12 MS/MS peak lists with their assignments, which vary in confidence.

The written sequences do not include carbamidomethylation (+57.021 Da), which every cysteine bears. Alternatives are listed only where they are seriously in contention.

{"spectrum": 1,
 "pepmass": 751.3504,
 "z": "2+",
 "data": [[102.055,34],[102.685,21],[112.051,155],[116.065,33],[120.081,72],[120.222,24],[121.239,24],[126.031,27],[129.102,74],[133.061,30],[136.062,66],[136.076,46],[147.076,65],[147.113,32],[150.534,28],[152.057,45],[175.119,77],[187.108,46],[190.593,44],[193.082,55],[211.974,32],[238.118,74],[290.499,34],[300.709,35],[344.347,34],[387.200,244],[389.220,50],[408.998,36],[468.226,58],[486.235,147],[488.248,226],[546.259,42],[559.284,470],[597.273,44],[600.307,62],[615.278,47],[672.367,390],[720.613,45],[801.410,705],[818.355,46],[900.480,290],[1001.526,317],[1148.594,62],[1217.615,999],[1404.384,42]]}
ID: VSS[Phospho]FTVEIATPDR
Posterior probability: 0.98
Elemental formula: C62H101N16O25P
Fragment matches: 175.119 (y1 +R) | 387.200 (y3 +PD) | 488.248 (y4 +T) | 559.284 (y5 +A) | 672.367 (y6 +I) | 801.410 (y7 +E) | 900.480 (y8 +V) | 1001.526 (y9 +T) | 1148.594 (y10 +F) | 187.108 (b2 +VS) | 1217.615 (y11-H3PO4) | 102.055 (imm. E) | 120.081 (imm. F)

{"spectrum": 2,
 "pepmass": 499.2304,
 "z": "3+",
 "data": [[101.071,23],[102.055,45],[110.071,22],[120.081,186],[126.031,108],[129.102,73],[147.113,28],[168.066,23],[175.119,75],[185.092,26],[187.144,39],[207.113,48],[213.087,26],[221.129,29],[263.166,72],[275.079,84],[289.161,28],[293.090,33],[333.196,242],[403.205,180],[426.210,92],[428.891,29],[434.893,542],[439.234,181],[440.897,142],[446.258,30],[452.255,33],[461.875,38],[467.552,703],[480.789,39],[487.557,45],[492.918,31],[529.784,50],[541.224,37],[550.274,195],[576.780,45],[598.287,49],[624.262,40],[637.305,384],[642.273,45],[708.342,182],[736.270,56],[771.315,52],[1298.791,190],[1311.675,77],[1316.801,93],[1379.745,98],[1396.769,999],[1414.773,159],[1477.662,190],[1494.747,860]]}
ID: QGDKETEASFNNR
Posterior probability: 0.99
Elemental formula: C60H94N20O25
Protein match: Protein DD3-3 (A0A913X3A0)
Location: 149-161
Taxon: Exaiptasia diaphana
Fragment matches: 175.119 (y1 +R) | 289.161 (y2 +N) | 403.205 (y3 +N) | 550.274 (y4 +F) | 637.305 (y5 +S) | 708.342 (y6 +A) | 598.287 (y10(2+)) | 541.224 (b5-NH3) | 642.273 (b6-NH3) | 771.315 (b7-NH3) | 101.071 (a1) | 102.055 (imm. E) | 120.081 (imm. F)

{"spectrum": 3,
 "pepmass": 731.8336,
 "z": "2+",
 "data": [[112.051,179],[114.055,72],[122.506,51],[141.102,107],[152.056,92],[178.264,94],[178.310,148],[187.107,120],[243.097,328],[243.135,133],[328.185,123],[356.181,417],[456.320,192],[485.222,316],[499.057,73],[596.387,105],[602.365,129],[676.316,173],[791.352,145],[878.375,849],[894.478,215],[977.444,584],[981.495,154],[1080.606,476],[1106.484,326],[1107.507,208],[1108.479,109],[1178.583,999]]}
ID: VSS[Phospho]QSSLAS[Phospho]PVLK
Posterior probability: 0.80
Fragment matches: 456.320 (y4) | 894.478 (y8) | 981.495 (y9 +S) | 187.107 (b2 +VS) | 596.387 (y6-H3PO4) | 1178.583 (y11-H3PO4)

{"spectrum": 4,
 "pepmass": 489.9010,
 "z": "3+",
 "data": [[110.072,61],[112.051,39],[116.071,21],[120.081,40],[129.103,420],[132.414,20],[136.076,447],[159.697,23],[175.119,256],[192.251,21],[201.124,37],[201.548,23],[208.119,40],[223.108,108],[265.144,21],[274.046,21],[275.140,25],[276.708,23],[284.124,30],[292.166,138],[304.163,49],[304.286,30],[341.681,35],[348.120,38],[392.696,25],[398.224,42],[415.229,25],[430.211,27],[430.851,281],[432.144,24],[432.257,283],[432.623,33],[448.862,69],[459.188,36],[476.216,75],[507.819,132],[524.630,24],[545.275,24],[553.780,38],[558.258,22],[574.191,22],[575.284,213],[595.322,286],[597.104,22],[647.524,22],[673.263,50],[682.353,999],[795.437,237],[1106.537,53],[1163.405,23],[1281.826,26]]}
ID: KYS[Phospho]DVLSYKER
Posterior probability: 0.99
Elemental formula: C62H99N16O23P
Protein match: C2 domain-containing protein (A0A913XMQ4)
Location: 105-115
Taxon: Exaiptasia diaphana
Fragment matches: 175.119 (y1 +R) | 304.163 (y2 +E) | 432.257 (y3 +K) | 595.322 (y4 +Y) | 682.353 (y5 +S) | 341.681 (y5(2+)) | 795.437 (y6 +L) | 398.224 (y6(2+)) | 292.166 (b2 +KY) | 574.191 (b4 +S[Phospho]D) | 673.263 (b5 +V) | 415.229 (y3-NH3) | 208.119 (y3-NH3(2+)) | 275.140 (b2-NH3) | 476.216 (b4-H3PO4) | 575.284 (b5-H3PO4) | 201.124 (int LS) | 136.076 (imm. Y)

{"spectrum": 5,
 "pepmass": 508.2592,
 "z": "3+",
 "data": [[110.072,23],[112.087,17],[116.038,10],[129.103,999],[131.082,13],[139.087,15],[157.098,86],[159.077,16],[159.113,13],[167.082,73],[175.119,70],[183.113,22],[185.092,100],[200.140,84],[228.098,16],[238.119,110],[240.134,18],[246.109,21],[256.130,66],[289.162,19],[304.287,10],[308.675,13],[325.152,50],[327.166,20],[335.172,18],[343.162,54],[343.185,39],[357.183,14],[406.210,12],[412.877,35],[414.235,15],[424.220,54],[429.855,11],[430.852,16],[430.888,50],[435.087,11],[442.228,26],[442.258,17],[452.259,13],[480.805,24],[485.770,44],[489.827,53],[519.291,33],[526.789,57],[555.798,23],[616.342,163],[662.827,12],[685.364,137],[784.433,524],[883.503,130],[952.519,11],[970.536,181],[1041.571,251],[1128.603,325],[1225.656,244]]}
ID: AKPSASVVS[Phospho]PSKER
Posterior probability: 0.99
Elemental formula: C61H108N19O24P
Protein match: Non-homologous end-joining factor 1 (A0A913YFE3)
Location: 314-327
Taxon: Exaiptasia diaphana
Fragment matches: 175.119 (y1 +R) | 519.291 (y4 +SKE) | 616.342 (y5 +P) | 308.675 (y5(2+)) | 200.140 (b2 +AK) | 685.364 (y6-H3PO4) | 343.185 (y6-H3PO4(2+)) | 784.433 (y7-H3PO4) | 883.503 (y8-H3PO4) | 442.258 (y8-H3PO4(2+)) | 970.536 (y9-H3PO4) | 485.770 (y9-H3PO4(2+)) | 1041.571 (y10-H3PO4) | 1128.603 (y11-H3PO4) | 1225.656 (y12-H3PO4) | 183.113 (b2-NH3) | 131.082 (int SA-CO) | 157.098 (int PS-CO) | 159.077 (int SA) | 167.082 (int PS-H2O) | 185.092 (int PS) | 228.098 (int SAS-H2O) | 238.119 (int PSA-H2O) | 246.109 (int SAS) | 256.130 (int PSA) | 343.162 (int PSAS) | 442.228 (int PSKE) | 112.087 (imm. R-NH3)

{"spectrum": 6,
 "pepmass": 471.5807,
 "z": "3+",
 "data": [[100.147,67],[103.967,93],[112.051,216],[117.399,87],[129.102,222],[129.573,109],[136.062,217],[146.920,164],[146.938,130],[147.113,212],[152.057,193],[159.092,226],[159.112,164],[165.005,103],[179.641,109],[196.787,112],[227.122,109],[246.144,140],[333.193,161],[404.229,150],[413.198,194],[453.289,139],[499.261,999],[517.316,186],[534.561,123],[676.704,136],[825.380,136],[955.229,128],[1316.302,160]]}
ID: NRIDPNDALAWK
Posterior probability: 0.99
Elemental formula: C62H97N19O19
Protein match: Uncharacterized protein (A0A913WWE5)
Location: 2118-2129
Taxon: Exaiptasia diaphana
Fragment matches: 147.113 (y1 +K) | 333.193 (y2 +W) | 404.229 (y3 +A) | 517.316 (y4 +L) | 499.261 (b4) | 825.380 (b7 +PND) | 413.198 (b7(2+)) | 129.102 (y1-H2O) | 159.092 (imm. W)

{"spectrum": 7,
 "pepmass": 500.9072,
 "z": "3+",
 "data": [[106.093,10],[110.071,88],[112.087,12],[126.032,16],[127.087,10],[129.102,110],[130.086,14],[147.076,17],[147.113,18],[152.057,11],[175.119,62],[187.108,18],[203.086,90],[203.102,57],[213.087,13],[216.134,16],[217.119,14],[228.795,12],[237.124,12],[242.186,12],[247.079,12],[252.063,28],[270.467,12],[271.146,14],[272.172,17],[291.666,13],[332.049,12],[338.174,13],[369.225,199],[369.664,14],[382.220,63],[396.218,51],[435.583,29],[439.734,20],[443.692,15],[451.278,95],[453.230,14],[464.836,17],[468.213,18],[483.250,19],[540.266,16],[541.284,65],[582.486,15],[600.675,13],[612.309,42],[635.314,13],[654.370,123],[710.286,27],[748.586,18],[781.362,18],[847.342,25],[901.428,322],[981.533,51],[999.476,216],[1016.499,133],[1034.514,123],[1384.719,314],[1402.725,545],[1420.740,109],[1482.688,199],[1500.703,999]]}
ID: RQQQLHSSS[Phospho]PPR
Posterior probability: 0.95
Elemental formula: C58H98N23O22P
Protein match: Cap-specific mRNA (nucleoside-2'-O-)-methyltransferase 1 (A0A913XK42)
Location: 9-20
Taxon: Exaiptasia diaphana
Fragment matches: 175.119 (y1 +R) | 272.172 (y2 +P) | 369.225 (y3 +P) | 710.286 (y6 +SSS[Phospho]) | 847.342 (y7 +H) | 541.284 (b4) | 271.146 (b4(2+)) | 654.370 (b5 +L) | 396.218 (b6(2+) +H) | 439.734 (b7(2+) +S) | 483.250 (b8(2+) +S) | 612.309 (y6-H3PO4) | 1034.514 (b9-H3PO4) | 1500.703 (p) | 110.071 (imm. H) | 112.087 (imm. R-NH3)

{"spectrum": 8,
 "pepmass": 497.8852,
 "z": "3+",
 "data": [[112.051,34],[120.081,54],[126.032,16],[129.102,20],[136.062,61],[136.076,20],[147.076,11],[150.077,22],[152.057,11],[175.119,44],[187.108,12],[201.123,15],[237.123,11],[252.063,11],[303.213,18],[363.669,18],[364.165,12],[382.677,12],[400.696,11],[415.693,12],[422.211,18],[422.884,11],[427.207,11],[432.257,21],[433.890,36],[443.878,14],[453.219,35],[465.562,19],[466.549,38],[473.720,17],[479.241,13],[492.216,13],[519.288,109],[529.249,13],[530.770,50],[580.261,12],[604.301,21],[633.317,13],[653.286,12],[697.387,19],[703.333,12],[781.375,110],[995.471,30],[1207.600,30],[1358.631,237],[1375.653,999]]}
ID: EGFGRQS[Phospho]MSEKR
Posterior probability: 0.98
Elemental formula: C57H95N20O23PS
Fragment matches: 175.119 (y1 +R) | 303.213 (y2 +K) | 432.257 (y3 +E) | 519.288 (y4 +S) | 653.286 (y10(2+)) | 530.770 (y9-H3PO4(2+)) | 1207.600 (y10-H3PO4) | 604.301 (y10-H3PO4(2+)) | 529.249 (b5-H2O) | 492.216 (p-NH3(3+)) | 120.081 (imm. F)

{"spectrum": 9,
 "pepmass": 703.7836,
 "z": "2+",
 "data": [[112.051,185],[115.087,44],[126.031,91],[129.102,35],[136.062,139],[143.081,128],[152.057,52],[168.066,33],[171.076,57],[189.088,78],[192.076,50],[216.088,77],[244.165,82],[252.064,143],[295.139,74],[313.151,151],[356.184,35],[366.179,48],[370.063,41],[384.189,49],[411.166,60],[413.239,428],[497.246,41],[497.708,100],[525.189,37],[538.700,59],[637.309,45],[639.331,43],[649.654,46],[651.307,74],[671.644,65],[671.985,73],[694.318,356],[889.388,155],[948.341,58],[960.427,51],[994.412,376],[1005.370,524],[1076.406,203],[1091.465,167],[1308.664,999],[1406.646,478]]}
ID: AASTAGSS[Phospho]PVSS[Phospho]PK
Posterior probability: 0.70
Also possible: AASTAGS[Phospho]SPVSS[Phospho]PK (prob. 0.20)
Protein match: mitogen-activated protein kinase kinase kinase (A0A913WQJ9)
Location: 589-602
Taxon: Exaiptasia diaphana
Fragment matches (best match): 244.165 (y2 +PK) | 411.166 (y3 +S[Phospho]) | 694.318 (y6 +PVS) | 948.341 (y8 +SS[Phospho]) | 1005.370 (y9 +G) | 1076.406 (y10 +A) | 538.700 (y10(2+)) | 143.081 (b2 +AA) | 129.102 (y1-H2O) | 313.151 (b4-H2O) | 384.189 (b5-H2O) | 115.087 (a2)

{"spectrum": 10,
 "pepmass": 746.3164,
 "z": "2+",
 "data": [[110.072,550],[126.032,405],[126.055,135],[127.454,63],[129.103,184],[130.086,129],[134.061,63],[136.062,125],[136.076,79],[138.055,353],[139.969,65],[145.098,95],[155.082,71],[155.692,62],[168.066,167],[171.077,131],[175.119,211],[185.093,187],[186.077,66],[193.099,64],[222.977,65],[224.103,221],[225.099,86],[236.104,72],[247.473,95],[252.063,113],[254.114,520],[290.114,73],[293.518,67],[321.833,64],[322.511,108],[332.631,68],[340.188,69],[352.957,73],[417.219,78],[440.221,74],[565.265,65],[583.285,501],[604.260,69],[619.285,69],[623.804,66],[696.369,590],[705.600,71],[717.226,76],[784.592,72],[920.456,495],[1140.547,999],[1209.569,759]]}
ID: SPS[Phospho]GYSHISSSFR
Posterior probability: 0.98
Elemental formula: C61H91N18O24P
Protein match: PH domain-containing protein (A0A913Y751)
Location: 368-380
Taxon: Exaiptasia diaphana
Fragment matches: 175.119 (y1 +R) | 583.285 (y5) | 696.369 (y6 +I) | 417.219 (y7(2+) +H) | 920.456 (y8 +S) | 1140.547 (y10 +GY) | 185.093 (b2 +SP) | 1209.569 (y11-H3PO4) | 254.114 (b3-H3PO4) | 225.099 (int SH) | 110.072 (imm. H) | 136.076 (imm. Y)

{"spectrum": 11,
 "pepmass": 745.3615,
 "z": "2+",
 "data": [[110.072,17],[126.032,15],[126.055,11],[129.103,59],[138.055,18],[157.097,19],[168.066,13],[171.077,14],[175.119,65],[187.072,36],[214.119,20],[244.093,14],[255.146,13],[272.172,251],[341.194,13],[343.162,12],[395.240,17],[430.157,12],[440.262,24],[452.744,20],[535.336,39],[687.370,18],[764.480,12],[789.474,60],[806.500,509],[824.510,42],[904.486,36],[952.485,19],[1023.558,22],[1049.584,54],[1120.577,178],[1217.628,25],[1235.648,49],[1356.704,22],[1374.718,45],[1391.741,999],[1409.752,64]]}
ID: GVGEQDPLRVS[Phospho]PR
Posterior probability: 0.99
Elemental formula: C59H101N20O23P
Protein match: Proteasome inhibitor PI31 subunit (A0A913XAV7)
Location: 179-191
Taxon: Exaiptasia diaphana
Fragment matches: 175.119 (y1 +R) | 272.172 (y2 +P) | 904.486 (y7) | 452.744 (y7(2+)) | 157.097 (b2 +GV) | 214.119 (b3 +G) | 343.162 (b4 +E) | 952.485 (b9) | 255.146 (y2-NH3) | 341.194 (y3-H3PO4) | 440.262 (y4-H3PO4) | 806.500 (y7-H3PO4) | 1049.584 (y9-H3PO4) | 1235.648 (y11-H3PO4) | 1120.577 (b11-H3PO4) | 1217.628 (b12-H3PO4) | 129.103 (a2) | 187.072 (int GE) | 244.093 (int QD) | 430.157 (int GEQD)

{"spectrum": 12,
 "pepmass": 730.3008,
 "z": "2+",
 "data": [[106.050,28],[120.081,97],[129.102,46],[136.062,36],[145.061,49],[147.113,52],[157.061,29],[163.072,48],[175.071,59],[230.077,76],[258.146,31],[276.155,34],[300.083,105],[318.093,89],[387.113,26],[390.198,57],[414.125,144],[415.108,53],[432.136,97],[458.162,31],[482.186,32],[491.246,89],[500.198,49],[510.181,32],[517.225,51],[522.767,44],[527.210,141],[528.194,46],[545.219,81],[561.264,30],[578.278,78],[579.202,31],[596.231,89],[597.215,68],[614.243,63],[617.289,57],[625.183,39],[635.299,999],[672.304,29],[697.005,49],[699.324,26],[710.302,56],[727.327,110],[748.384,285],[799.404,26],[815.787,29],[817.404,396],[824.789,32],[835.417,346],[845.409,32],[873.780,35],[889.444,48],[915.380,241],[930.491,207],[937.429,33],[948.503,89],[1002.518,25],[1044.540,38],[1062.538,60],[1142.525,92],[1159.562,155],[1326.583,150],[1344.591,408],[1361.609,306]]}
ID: SDDNLS[Phospho]IGSTNEK
Posterior probability: 0.99
Elemental formula: C54H91N16O29P
Protein match: RING-type E3 ubiquitin transferase (A0A913WRE7)
Location: 1300-1312
Taxon: Exaiptasia diaphana
Fragment matches: 147.113 (y1 +K) | 276.155 (y2 +E) | 390.198 (y3 +N) | 491.246 (y4 +T) | 578.278 (y5 +S) | 635.299 (y6 +G) | 748.384 (y7 +I) | 915.380 (y8 +S[Phospho]) | 318.093 (b3 +SDD) | 432.136 (b4 +N) | 545.219 (b5 +L) | 129.102 (y1-H2O) | 258.146 (y2-H2O) | 617.289 (y6-H2O) | 817.404 (y8-H3PO4) | 930.491 (y9-H3PO4) | 1044.540 (y10-H3PO4) | 522.767 (y10-H3PO4(2+)) | 1159.562 (y11-H3PO4) | 300.083 (b3-H2O) | 414.125 (b4-H2O) | 415.108 (b4-NH3) | 527.210 (b5-H2O) | 528.194 (b5-NH3) | 614.243 (b6-H3PO4) | 727.327 (b7-H3PO4) | 175.071 (a2) | 517.225 (a5) | 145.061 (int GS) | 230.077 (int DN)

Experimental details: In terms of species, the sample is from Exaiptasia diaphana. Phosphoproteomics of the sea anemone Aiptasia comparing aposymbiotic (symbiont-free) and symbiotic anemones. Peptides were generated by digestion with trypsin. Processing: isotope clusters collapsed and converted to charge 1; other peaks left as measured.